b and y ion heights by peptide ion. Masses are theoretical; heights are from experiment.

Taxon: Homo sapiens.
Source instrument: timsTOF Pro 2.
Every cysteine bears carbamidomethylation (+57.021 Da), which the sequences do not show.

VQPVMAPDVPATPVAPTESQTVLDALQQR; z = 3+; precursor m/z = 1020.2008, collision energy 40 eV
228.134	56	b2
303.178	7	y2
424.255	12	b4
431.236	36	y3
544.320	19	y4
555.296	22	b5
626.333	13	b6
723.386	11	b7
730.384	18	y6
793.413	100	y14++
828.931	19	y15++
838.413	19	b8
843.468	44	y7
926.992	32	y17++
937.481	21	b9
942.537	11	y8
1043.584	5	y9
1061.561	33	y20++
1105.571	5	b11
1171.643	24	y10
1206.619	22	b12
1217.135	16	y23++
1252.653	25	y24++
1258.675	9	y11
1402.740	11	b14
1473.777	29	b15
1585.818	5	y14

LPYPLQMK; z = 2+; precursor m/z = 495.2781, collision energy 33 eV
211.144	67	b2
278.153	94	y2
406.212	53	y3
471.260	100	b4
519.296	64	y4
616.349	88	y5
712.403	61	b6
779.412	93	y6

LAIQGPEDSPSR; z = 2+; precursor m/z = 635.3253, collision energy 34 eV
262.151	21	y2
298.213	16	b3
359.204	23	y3
426.271	15	b4
446.236	23	y4
561.263	36	y5
690.305	12	y6
709.388	8	b7
787.358	27	y7
824.415	22	b8
844.380	100	y8
911.447	27	b9
972.438	34	y9
1085.522	3	y10
1156.559	20	y11

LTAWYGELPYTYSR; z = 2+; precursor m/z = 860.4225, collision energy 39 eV
262.151	76	y2
286.176	10	b3
425.214	98	y3
472.255	93	b4
526.262	85	y4
635.319	74	b5
689.325	46	y5
692.340	44	b6
786.378	100	y6
821.383	36	b7
899.462	68	y7
934.467	33	b8
1028.505	41	y8
1031.520	59	b9
1085.526	55	y9
1248.589	55	y10
1295.631	61	b11
1458.694	43	b12

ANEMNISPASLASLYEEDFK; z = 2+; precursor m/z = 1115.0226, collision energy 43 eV
315.130	90	b3
409.208	98	y3
446.170	83	b4
560.213	68	b5
673.297	44	b6
760.329	47	b7
830.357	32	y6
928.419	62	b9
943.441	77	y7
1015.451	49	b10
1101.510	28	y9
1199.573	52	b12
1214.594	11	y10
1469.716	100	y13

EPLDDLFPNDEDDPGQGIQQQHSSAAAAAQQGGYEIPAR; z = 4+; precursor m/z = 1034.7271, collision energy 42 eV
343.209	100	y3
456.293	30	y4
559.783	95	y10++
585.336	73	y5
630.820	52	y12++
683.325	18	b6
701.857	32	y14++
748.399	37	y6
805.420	52	y7
830.393	46	b7
862.442	46	y8
927.446	42	b8
990.500	77	y9
1020.996	37	y20++
1041.489	30	b9
1085.025	68	y21++
1118.559	34	y10
1170.078	42	y23++
1262.618	13	y25++
1285.558	23	b11
1331.670	26	y13
1368.658	33	y27++
1400.585	6	b12
1438.634	20	b27++
1474.152	32	b28++
1509.671	27	b29++
1515.612	23	b13

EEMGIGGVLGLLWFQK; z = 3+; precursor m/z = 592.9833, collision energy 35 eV
422.240	58	y3
560.238	100	b5
608.319	34	y4
674.281	11	b7
721.403	49	y5
773.350	70	b8
834.487	52	y6
891.509	85	y7
1004.593	61	y8

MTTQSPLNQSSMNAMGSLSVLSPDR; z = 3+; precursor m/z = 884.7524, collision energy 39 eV
334.143	91	b3
462.202	65	b4
474.231	79	y4
549.234	74	b5
587.315	100	y5
646.286	11	b6
686.383	98	y6
759.371	80	b7
773.415	44	y7
873.413	80	b8
886.499	70	y8
890.422	48	y17++
973.531	58	y9
1001.472	35	b9
1030.553	51	y10
1052.512	65	y20++
1161.593	68	y11
1232.630	52	y12
1420.620	31	b13
1651.778	11	y16

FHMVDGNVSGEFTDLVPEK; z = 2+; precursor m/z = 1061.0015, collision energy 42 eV
276.155	28	y2
285.135	94	b2
373.208	43	y3
416.175	31	b3
472.277	48	y4
515.244	100	b4
630.270	16	b5
900.403	43	b8
987.435	54	b9
1173.499	32	b11
1221.600	54	y11

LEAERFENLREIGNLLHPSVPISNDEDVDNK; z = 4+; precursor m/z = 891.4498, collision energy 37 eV
261.156	69	y2
475.251	75	y4
590.278	47	y5
623.283	11	y11++
672.818	58	y12++
719.321	64	y6
746.383	100	b6
892.968	73	b15++
946.473	100	y17++
949.510	52	b16++
1018.040	50	b17++
1102.553	64	b9
1245.559	37	y11
1287.661	67	y23++